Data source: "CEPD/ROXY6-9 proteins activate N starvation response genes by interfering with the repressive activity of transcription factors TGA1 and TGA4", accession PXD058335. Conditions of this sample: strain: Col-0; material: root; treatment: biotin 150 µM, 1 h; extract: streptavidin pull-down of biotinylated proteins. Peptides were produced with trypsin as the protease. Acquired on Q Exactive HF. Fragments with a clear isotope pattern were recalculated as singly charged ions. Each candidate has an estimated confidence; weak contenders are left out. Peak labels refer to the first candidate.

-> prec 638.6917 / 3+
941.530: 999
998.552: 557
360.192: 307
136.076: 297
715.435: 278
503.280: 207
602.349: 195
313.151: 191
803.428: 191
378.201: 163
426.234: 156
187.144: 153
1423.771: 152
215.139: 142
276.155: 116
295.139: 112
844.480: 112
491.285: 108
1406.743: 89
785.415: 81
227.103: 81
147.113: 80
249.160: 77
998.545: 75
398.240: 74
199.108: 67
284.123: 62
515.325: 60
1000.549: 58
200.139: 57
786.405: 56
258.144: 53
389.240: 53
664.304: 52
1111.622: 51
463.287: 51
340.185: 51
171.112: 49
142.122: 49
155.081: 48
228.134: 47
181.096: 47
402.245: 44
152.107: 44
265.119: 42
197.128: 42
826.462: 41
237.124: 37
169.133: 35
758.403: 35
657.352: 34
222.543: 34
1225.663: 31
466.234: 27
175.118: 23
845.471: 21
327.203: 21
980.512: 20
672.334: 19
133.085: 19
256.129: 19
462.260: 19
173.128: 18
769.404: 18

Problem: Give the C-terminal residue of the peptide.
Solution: Lysine (K)

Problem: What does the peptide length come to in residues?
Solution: 17 residues.

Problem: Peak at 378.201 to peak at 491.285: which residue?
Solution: Peak-to-peak difference 113.084; matches leucine or isoleucine (L/I), residue mass 113.084.

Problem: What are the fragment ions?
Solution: y1 +K at 147.113, y2 +E at 276.155, y3 +L at 389.240, y4 +N at 503.280, y5 +V at 602.349, y6 +L at 715.435, y7 +E at 844.480, y8 +P at 941.530, y9 +G at 998.552, y10 +I at 1111.622, y11 +N at 1225.663, y13 +PT at 1423.771, b2 +LT at 215.139, b3 +Y at 378.201, b4 +L at 491.285, b7 +PTN at 803.428, y2-H2O at 258.144, y7-H2O at 826.462, y8-H2O^2 at 462.260, y13-NH3 at 1406.743, b2-H2O at 197.128, b3-H2O at 360.192, b7-H2O at 785.415, b7-NH3 at 786.405, a2 at 187.144, a4 at 463.287, internal GP at 155.081, internal IG at 171.112, internal PT-H2O at 181.096, internal PT at 199.108, internal NI-CO at 200.139, internal PE at 227.103, internal NI at 228.134, internal TY-CO at 237.124, internal TY at 265.119, internal GPE at 284.123, internal PTN-H2O at 295.139, internal PTN at 313.151, internal LVN at 327.203, internal PEL at 340.185, internal LPTN at 426.234, imm. Y at 136.076

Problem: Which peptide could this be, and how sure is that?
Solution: LTYLPTNIGPELVNLEK (99%)

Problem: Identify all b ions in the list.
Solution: b2, b3, b4 and b7.

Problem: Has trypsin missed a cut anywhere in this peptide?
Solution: Missed sites: 0.

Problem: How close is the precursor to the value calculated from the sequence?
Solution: Against the calculated m/z of 638.6909, the error is +1.2 ppm.

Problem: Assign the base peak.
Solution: The peak at m/z 941.530 is assigned to y8, which represents the last 8 residues (PELVNLEK), charge 1+.